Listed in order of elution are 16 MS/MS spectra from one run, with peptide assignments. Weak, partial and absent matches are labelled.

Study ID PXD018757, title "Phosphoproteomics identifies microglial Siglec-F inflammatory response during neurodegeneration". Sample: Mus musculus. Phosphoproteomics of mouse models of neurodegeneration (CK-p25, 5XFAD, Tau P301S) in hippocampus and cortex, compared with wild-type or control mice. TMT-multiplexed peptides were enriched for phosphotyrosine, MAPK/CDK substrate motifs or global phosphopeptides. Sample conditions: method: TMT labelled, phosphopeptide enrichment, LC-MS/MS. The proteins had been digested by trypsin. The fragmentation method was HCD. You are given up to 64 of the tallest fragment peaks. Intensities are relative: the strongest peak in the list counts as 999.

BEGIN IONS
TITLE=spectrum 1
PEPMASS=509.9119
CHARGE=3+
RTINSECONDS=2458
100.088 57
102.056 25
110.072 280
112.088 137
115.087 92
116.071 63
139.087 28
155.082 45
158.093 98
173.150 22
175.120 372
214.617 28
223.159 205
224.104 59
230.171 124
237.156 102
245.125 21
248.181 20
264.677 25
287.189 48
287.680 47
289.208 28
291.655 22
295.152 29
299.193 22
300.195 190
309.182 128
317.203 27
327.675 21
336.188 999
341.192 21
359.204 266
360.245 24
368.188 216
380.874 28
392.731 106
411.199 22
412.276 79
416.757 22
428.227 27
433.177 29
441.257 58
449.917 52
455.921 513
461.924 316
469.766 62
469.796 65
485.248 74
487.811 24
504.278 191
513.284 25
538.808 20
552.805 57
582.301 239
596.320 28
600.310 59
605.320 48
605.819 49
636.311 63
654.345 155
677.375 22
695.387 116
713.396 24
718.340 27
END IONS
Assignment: (tmt)-SRM(ox)DLPGS(ph)PSR (99%)
Peak annotations:
112.09 → immonium R-NH3
158.09 → y1-NH3
175.12 → y1
214.62 → y4-H3PO4²⁺
230.17 → cleaved tag
237.16 → b2²⁺
245.13 → y2-NH3
289.21 → a1
291.66 → y6-H3PO4²⁺
317.20 → b1
341.19 → y3-H2O
359.20 → y3
368.19 → b4²⁺
428.23 → y4-H3PO4
485.25 → y5-H3PO4
582.30 → y6-H3PO4
695.39 → y7-H3PO4
718.34 → b4-NH3

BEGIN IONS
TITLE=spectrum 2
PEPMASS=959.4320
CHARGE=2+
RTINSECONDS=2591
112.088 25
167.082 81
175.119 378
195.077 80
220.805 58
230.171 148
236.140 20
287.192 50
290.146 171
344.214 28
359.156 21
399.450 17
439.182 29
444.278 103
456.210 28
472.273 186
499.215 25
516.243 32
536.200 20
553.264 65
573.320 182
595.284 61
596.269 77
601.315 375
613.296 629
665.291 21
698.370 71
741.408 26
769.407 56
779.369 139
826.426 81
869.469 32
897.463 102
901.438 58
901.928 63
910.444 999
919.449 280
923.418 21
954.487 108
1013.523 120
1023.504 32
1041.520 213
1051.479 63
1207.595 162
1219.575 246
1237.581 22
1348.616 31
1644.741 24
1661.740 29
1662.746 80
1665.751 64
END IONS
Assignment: (tmt)-GGQEPAGAGSPS(ph)PPEDR (99%)
Peak annotations:
112.09 → immonium R-NH3
175.12 → y1
230.17 → cleaved tag
287.19 → b1
290.15 → y2
344.21 → b2
439.18 → internal-PPED
444.28 → a3
472.27 → b3
499.22 → y4-NH3
516.24 → y4
573.32 → a4
595.28 → y5-H2O
596.27 → y5-NH3
601.32 → b4
613.30 → y5
698.37 → b5
741.41 → a6
769.41 → b6
779.37 → y7-H3PO4
826.43 → b7
869.47 → a8
897.46 → b8
910.44 → p-H3PO4²⁺
923.42 → y9-H3PO4
954.49 → b9
1013.52 → a10
1023.50 → b10-H2O
1041.52 → b10
1051.48 → y11-H3PO4
1207.60 → b12-H3PO4
1219.58 → y13-H3PO4
1348.62 → y14-H3PO4

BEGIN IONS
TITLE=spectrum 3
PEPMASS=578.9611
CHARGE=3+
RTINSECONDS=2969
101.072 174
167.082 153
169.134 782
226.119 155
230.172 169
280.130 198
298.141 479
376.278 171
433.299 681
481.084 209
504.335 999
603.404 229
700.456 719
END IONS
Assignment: (ac)-ATTAQQS(ph)PQPVAGK(tmt) (65%); or (ac)-AT(ph)TAQQSPQPVAGK(tmt) (15%); or (ac)-ATT(ph)AQQSPQPVAGK(tmt) (10%)
The peaks do not settle the modification site.
Peak annotations for the leading candidate:
101.07 → immonium Q
226.12 → internal-PQ
230.17 → cleaved tag
298.14 → b3-H2O
376.28 → y1
433.30 → y2
504.34 → y3
603.40 → y4
700.46 → y5

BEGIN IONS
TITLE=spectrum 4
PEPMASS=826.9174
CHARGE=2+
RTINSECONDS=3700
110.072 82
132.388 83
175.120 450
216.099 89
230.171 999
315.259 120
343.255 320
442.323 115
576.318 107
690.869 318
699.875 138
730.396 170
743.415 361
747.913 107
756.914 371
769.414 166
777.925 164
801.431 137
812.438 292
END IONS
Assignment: (tmt)-IVGEDSPS(ph)RLDR (80%); or (tmt)-IVGEDS(ph)PSRLDR (10%)
The peaks do not settle the modification site.
Peak annotations for the leading candidate:
175.12 → y1
230.17 → cleaved tag
315.26 → a1
343.26 → b1
442.32 → b2
690.87 → b11-H3PO4²⁺
743.42 → b5
777.93 → p-H3PO4²⁺
812.44 → b6-H2O

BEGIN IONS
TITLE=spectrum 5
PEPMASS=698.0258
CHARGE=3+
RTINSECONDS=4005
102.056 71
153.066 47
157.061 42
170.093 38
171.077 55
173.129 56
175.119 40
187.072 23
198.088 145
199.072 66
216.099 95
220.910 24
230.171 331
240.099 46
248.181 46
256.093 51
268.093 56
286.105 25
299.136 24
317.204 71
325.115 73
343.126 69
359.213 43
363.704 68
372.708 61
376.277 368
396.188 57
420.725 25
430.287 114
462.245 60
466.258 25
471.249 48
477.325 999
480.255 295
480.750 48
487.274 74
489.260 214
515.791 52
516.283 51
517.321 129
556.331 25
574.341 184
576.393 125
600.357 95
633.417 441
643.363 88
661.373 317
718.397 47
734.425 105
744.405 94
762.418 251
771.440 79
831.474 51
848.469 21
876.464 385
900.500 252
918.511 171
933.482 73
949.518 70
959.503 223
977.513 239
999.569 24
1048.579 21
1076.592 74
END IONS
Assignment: (tmt)-SLSGSTNTVSS(ph)EGVTK(tmt) (65%); or (tmt)-SLSGSTNTVS(ph)SEGVTK(tmt) (30%)
The peaks do not settle the modification site.
Peak annotations for the leading candidate:
102.06 → immonium E
187.07 → internal-EG
198.09 → internal-TN-H2O
216.10 → internal-TN
230.17 → cleaved tag
317.20 → b1
376.28 → y1
430.29 → b2
477.33 → y2
517.32 → b3
556.33 → b4-H2O
574.34 → b4
576.39 → y3
633.42 → y4
643.36 → b5-H2O
661.37 → b5
734.43 → a6
744.41 → b6-H2O
762.42 → b6
831.47 → y6-H3PO4
848.47 → a7
876.46 → b7
918.51 → y7-H3PO4
949.52 → a8
959.50 → b8-H2O
977.51 → b8

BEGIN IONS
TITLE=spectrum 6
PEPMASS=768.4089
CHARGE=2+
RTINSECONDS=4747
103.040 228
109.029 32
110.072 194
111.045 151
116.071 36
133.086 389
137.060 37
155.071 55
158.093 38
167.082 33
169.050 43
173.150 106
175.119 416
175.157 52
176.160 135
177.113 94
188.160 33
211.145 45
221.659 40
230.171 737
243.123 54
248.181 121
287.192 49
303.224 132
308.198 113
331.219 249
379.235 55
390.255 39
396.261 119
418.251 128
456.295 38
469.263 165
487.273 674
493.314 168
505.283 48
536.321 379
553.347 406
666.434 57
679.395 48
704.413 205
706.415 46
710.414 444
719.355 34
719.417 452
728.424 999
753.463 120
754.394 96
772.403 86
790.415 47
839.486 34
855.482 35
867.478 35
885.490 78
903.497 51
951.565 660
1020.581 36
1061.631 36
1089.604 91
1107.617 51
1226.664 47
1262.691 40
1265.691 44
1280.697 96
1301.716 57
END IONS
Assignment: (tmt)-TSS(ph)PTSLPPLAR (95%)
Peak annotations:
158.09 → y1-NH3
175.12 → y1
211.15 → internal-LP
230.17 → cleaved tag
303.22 → a1
308.20 → internal-LPP
331.22 → b1
379.24 → internal-PPLA
390.26 → a2
418.25 → b2
456.30 → y4
487.27 → b3-H3PO4
536.32 → y5-NH3
553.35 → y5
666.43 → y6
719.42 → p-H3PO4²⁺
753.46 → y7
772.40 → b6-H3PO4
885.49 → b7-H3PO4
951.57 → y9
1020.58 → y10-H3PO4
1107.62 → y11-H3PO4

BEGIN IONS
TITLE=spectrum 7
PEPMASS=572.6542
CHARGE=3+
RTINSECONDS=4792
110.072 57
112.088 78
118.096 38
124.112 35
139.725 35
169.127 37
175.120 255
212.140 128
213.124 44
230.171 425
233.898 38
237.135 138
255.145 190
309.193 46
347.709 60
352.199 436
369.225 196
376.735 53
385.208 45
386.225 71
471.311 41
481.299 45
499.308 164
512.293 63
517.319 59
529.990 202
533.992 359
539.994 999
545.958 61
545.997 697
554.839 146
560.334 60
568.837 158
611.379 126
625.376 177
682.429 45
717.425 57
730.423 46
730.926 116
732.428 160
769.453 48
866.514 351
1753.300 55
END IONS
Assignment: (tmt)-S(ph)SLPRPSSILPPR (60%); or (tmt)-SS(ph)LPRPSSILPPR (35%)
The peaks do not settle the modification site.
Peak annotations for the leading candidate:
112.09 → immonium R-NH3
175.12 → y1
230.17 → cleaved tag
255.15 → y2-NH3
352.20 → y3-NH3
369.23 → y3
376.74 → b5-H3PO4²⁺
385.21 → internal-PSSI
386.23 → b2-H3PO4
499.31 → b3-H3PO4
512.29 → b8-H3PO4²⁺
539.99 → p-H3PO4³⁺
560.33 → y10²⁺
568.84 → b9-H3PO4²⁺
625.38 → b10-H3PO4²⁺
682.43 → y6
769.45 → y7
866.51 → y8

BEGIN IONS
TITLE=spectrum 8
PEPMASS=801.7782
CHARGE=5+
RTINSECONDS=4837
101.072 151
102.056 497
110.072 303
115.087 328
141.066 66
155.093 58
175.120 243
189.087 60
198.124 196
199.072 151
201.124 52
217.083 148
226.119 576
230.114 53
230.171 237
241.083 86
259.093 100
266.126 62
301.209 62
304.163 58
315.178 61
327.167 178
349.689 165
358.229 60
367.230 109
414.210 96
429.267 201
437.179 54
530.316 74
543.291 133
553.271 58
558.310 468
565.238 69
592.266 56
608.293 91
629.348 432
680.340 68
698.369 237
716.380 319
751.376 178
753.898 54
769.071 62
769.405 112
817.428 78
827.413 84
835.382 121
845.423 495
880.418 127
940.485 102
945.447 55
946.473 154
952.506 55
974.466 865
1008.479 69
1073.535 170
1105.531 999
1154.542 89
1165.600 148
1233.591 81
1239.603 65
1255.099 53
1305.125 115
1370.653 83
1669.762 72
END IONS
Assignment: (tmt)-AGAEASEEVPQTSLSSARPGT(ph)PSDHQPQEATQFER (50%); or (tmt)-AGAEASEEVPQTSLSS(ph)ARPGTPSDHQPQEATQFER (20%); or (tmt)-AGAEASEEVPQTSLS(ph)SARPGTPSDHQPQEATQFER (20%)
The peaks do not settle the modification site.
Peak annotations for the leading candidate:
101.07 → immonium Q
102.06 → immonium E
110.07 → immonium H
175.12 → y1
189.09 → internal-TS
199.07 → internal-SE-H2O
201.12 → internal-SL
217.08 → internal-SE
226.12 → y3²⁺
230.11 → internal-QT
230.17 → cleaved tag
241.08 → internal-EE-H2O
259.09 → internal-EE
266.13 → internal-HQ
301.21 → b1
304.16 → y2
315.18 → internal-SAR
327.17 → internal-PQT
358.23 → b2
429.27 → b3
437.18 → internal-PSDH
530.32 → a4
553.27 → y9²⁺
558.31 → b4
565.24 → internal-PSDHQ
608.29 → y10-H2O²⁺
629.35 → b5
680.34 → y5
698.37 → b6-H2O
716.38 → b6
751.38 → y6
817.43 → a7
827.41 → b7-H2O
835.38 → y14²⁺
845.42 → b7
880.42 → y7
946.47 → a8
974.47 → b8
1008.48 → y8
1073.54 → b9
1105.53 → y9
1154.54 → y21-H3PO4²⁺
1233.59 → y10
1305.13 → y24-H3PO4²⁺
1370.65 → y11
1669.76 → y14

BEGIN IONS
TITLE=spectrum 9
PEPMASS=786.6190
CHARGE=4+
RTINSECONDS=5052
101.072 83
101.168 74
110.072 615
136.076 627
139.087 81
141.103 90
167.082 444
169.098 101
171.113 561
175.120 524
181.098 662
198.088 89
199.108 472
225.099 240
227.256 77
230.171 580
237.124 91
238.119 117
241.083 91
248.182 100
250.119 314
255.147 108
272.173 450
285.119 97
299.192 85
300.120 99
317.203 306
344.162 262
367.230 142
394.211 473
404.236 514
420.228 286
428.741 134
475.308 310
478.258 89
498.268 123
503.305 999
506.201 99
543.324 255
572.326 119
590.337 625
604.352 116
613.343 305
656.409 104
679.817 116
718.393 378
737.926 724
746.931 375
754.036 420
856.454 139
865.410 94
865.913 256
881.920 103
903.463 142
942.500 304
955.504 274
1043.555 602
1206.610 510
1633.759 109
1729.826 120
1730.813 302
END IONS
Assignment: (tmt)-SSVSQS(ph)PAPTYPSDSHYTSLEQNVPR (99%)
Peak annotations:
101.07 → immonium Q
110.07 → immonium H
136.08 → immonium Y
141.10 → internal-PA-CO
169.10 → internal-PA
171.11 → internal-PT-CO
175.12 → y1
181.10 → internal-PT-H2O
199.11 → internal-PT
225.10 → internal-SH
230.17 → cleaved tag
255.15 → y2-NH3
272.17 → y2
300.12 → internal-PSD
317.20 → b1
404.24 → b2
475.31 → a3
503.31 → b3
572.33 → b4-H2O
590.34 → b4
613.34 → y5
718.39 → b5
865.41 → y15²⁺
942.50 → y8
955.50 → b8-H3PO4
1043.56 → y9
1206.61 → y10
1729.83 → y15

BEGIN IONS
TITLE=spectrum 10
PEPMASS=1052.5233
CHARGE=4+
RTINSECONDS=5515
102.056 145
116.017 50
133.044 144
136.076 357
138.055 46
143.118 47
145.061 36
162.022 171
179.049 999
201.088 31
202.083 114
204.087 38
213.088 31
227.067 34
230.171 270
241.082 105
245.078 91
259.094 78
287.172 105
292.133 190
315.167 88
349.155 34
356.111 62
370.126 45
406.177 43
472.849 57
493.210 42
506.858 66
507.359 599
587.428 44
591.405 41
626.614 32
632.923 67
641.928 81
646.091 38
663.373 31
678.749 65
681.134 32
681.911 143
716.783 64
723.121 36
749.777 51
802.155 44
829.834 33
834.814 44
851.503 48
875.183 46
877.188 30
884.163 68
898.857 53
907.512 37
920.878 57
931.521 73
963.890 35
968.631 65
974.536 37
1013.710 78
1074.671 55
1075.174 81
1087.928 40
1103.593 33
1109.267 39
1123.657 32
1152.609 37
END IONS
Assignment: (tmt)-K(tmt)K(tmt)S(ph)PATPQAK(tmt)PDGAAGM(ox)AAEEEEDEYSGGLC(cam) (90%)
Peak annotations:
102.06 → immonium E
133.04 → immonium C(cam)
136.08 → immonium Y
145.06 → internal-SG
179.05 → y1
201.09 → internal-AE
202.08 → internal-SGG
213.09 → internal-PD
227.07 → internal-ED-H2O
230.17 → cleaved tag
241.08 → internal-EE-H2O
245.08 → internal-ED
259.09 → internal-EE
292.13 → y2
315.17 → internal-SGGL
349.16 → y3
406.18 → y4
472.85 → b2²⁺
493.21 → y5
507.36 → b3-H3PO4²⁺
587.43 → b1
591.41 → b5-H3PO4²⁺
641.93 → b6-H3PO4²⁺
678.75 → b10³⁺
681.91 → b6-H2O²⁺
834.81 → b16³⁺
907.51 → b18³⁺
968.63 → b10-H3PO4²⁺
1013.71 → b3-H3PO4
1074.67 → b12-H3PO4²⁺
1075.17 → b12-H3PO4²⁺ isotope
1123.66 → b12²⁺

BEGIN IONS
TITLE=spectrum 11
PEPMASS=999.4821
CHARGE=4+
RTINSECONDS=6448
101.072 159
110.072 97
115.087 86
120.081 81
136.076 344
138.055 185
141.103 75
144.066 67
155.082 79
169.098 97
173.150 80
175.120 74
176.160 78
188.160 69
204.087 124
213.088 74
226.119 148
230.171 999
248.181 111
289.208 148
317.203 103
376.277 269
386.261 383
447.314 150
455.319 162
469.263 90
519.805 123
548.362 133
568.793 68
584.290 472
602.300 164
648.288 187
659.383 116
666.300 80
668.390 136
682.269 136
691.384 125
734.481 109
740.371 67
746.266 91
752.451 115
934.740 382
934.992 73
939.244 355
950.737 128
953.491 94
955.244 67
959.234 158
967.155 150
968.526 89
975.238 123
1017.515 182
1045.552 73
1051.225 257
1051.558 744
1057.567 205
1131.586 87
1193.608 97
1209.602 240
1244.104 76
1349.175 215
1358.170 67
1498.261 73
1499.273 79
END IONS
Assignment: (tmt)-SM(ox)S(ph)DPK(tmt)PLS(ph)PTADESSRAPFQYSEGFTAK(tmt) (85%)
Peak annotations:
101.07 → immonium Q
120.08 → immonium F
136.08 → immonium Y
230.17 → cleaved tag
289.21 → a1
317.20 → b1
376.28 → y1
447.31 → y2
548.36 → y3
648.29 → b4-H3PO4
682.27 → b4-CH4SO
740.37 → b9-H3PO4²⁺
746.27 → b4
752.45 → y5
968.53 → y7
1017.52 → y16²⁺
1131.59 → y8
1209.60 → y20²⁺
1244.10 → y21-H3PO4²⁺
1349.18 → y23-H3PO4²⁺

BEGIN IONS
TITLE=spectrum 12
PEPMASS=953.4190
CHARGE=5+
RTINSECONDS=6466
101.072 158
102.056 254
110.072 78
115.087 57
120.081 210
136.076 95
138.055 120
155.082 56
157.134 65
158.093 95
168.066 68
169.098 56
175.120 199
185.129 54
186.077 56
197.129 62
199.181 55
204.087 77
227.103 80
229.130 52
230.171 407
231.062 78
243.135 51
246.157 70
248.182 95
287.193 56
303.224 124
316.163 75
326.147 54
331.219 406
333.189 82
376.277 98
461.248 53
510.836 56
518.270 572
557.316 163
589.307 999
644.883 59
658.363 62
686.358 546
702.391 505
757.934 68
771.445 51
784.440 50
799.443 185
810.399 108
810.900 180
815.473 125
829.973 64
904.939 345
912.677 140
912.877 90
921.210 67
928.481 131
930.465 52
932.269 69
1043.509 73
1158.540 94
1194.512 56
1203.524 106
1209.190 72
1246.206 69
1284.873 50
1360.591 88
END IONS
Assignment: (tmt)-TPEELEDDSDFEQEDYDVRS(ph)RTS(ph)VQTEDDQLIAGQSAR (10%); or (tmt)-TPEELEDDSDFEQEDYDVRSRTS(ph)VQT(ph)EDDQLIAGQSAR (10%); or (tmt)-TPEELEDDSDFEQEDYDVRS(ph)RTSVQT(ph)EDDQLIAGQSAR (10%); or (tmt)-TPEELEDDSDFEQEDY(ph)DVRSRTS(ph)VQTEDDQLIAGQSAR (5%)
The peaks do not settle the modification site.
Peak annotations for the leading candidate:
101.07 → immonium Q
102.06 → immonium E
120.08 → immonium F
136.08 → immonium Y
157.13 → internal-IA-CO
158.09 → y1-NH3
175.12 → y1
185.13 → internal-IA
227.10 → internal-PE
229.13 → y2-NH3
230.17 → cleaved tag
231.06 → internal-DD
243.14 → internal-EL
246.16 → y2
303.22 → a1
316.16 → y3-NH3
331.22 → b1
333.19 → y3
461.25 → y4
518.27 → y5
557.32 → b3
589.31 → y6
658.36 → a4
686.36 → b4
702.39 → y7
771.45 → a5
799.44 → b5
815.47 → y8
928.48 → b6
1043.51 → b7
1158.54 → b8
1360.59 → b10

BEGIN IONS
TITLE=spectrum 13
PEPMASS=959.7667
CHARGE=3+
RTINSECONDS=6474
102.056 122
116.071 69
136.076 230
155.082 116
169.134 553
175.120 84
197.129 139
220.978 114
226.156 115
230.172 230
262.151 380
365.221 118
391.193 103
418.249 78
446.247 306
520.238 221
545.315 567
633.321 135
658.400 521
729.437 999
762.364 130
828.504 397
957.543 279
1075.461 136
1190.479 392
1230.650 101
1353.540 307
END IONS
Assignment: (tmt)-SEVIAVEESGPVYDS(ph)EDELEESR (99%)
Peak annotations:
102.06 → immonium E
136.08 → immonium Y
155.08 → internal-GP
169.13 → internal-PV-CO
175.12 → y1
197.13 → internal-PV
230.17 → cleaved tag
262.15 → y2
391.19 → y3
418.25 → a2
446.25 → b2
520.24 → y4
545.32 → b3
633.32 → y5
658.40 → b4
729.44 → b5
762.36 → y6
828.50 → b6
957.54 → b7
1075.46 → y9-H3PO4
1190.48 → y10-H3PO4
1230.65 → b10
1353.54 → y11-H3PO4

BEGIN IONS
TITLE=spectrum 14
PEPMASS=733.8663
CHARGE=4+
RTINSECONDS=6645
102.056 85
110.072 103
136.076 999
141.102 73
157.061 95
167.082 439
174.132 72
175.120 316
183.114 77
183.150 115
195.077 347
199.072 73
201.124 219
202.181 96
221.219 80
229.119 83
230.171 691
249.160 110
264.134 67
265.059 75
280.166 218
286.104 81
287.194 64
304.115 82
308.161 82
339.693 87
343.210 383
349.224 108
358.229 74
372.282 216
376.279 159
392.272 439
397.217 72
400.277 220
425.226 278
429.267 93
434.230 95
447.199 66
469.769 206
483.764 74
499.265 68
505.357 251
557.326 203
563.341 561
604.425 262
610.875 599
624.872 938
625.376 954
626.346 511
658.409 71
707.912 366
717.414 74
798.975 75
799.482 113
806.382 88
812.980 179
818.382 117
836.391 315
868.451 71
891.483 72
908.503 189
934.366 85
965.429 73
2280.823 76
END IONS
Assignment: (tmt)-GLYPGSSK(tmt)PS(ph)PIYISSYSS(ph)PAR (60%); or (tmt)-GLYPGSSK(tmt)PS(ph)PIYISSYS(ph)SPAR (20%); or (tmt)-GLYPGSSK(tmt)PS(ph)PIYIS(ph)SYSSPAR (10%); or (tmt)-GLYPGSSK(tmt)PS(ph)PIYISS(ph)YSSPAR (5%)
The peaks do not settle the modification site.
Peak annotations for the leading candidate:
136.08 → immonium Y
175.12 → y1
230.17 → cleaved tag
287.19 → b1
343.21 → y3
372.28 → a2
400.28 → b2
499.27 → y5-H3PO4
563.34 → b3
624.87 → b8²⁺
625.38 → b8²⁺ isotope
707.91 → b10-H3PO4²⁺
717.41 → b5
812.98 → b12-H3PO4²⁺
836.39 → y8-H3PO4
891.48 → b7
934.37 → y8

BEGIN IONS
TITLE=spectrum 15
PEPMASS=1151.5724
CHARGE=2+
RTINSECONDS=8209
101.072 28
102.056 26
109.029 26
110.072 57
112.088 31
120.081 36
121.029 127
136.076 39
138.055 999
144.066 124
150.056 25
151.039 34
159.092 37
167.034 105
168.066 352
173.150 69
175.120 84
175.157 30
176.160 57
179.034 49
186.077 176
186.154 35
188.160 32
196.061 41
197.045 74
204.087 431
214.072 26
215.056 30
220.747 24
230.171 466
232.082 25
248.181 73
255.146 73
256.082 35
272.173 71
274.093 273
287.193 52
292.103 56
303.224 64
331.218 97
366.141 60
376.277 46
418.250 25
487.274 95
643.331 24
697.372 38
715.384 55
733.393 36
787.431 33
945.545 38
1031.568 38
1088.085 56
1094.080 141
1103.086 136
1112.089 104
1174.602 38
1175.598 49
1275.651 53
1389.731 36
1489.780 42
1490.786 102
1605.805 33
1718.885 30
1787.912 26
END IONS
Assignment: (tmt)-TSS(ph)LDTITGPYLTGQWPR (75%); or (tmt)-TSSLDT(ph)ITGPYLTGQWPR (10%)
The peaks do not settle the modification site.
Peak annotations for the leading candidate:
101.07 → immonium Q
112.09 → immonium R-NH3
136.08 → immonium Y
159.09 → immonium W
175.12 → y1
230.17 → cleaved tag
255.15 → y2-NH3
272.17 → y2
303.22 → a1
331.22 → b1
418.25 → b2
487.27 → b3-H3PO4
643.33 → y5
715.38 → b5-H3PO4
1174.60 → y10
1175.60 → y10 isotope
1275.65 → y11
1489.78 → y13

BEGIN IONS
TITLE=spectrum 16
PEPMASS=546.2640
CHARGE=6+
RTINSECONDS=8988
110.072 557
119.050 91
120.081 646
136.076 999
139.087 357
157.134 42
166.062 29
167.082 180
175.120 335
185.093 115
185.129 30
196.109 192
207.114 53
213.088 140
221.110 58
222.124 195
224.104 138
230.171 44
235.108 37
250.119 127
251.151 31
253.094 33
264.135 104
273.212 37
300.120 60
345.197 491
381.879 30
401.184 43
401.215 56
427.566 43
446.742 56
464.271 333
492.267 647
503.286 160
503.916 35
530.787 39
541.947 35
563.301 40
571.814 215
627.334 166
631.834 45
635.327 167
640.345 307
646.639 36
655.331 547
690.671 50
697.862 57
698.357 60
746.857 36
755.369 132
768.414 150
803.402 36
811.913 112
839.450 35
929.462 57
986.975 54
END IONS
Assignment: (tmt)-DFYLATS(ph)PPDSFLDDHHLTRPHPER (70%); or (tmt)-DFYLAT(ph)SPPDSFLDDHHLTRPHPER (20%); or (tmt)-DFYLATSPPDS(ph)FLDDHHLTRPHPER (5%)
The peaks do not settle the modification site.
Peak annotations for the leading candidate:
110.07 → immonium H
120.08 → immonium F
136.08 → immonium Y
157.13 → internal-LA-CO
175.12 → y1
185.09 → internal-PD-CO
185.13 → internal-LA
207.11 → internal-SF-CO
213.09 → internal-PD
230.17 → cleaved tag
235.11 → internal-SF
251.15 → internal-HL
253.09 → internal-DH
300.12 → internal-PDS
345.20 → b1
401.22 → y3
446.74 → y7²⁺
464.27 → a2
492.27 → b2
503.29 → y8²⁺
503.92 → y12³⁺
563.30 → y9-NH3²⁺
571.81 → y9²⁺
627.33 → a3
631.83 → y10-NH3²⁺
635.33 → y5
640.35 → y10²⁺
655.33 → b3
697.86 → y11²⁺
746.86 → y12-NH3²⁺
755.37 → y12²⁺
768.41 → b4
803.40 → y13-NH3²⁺
811.91 → y13²⁺
839.45 → b5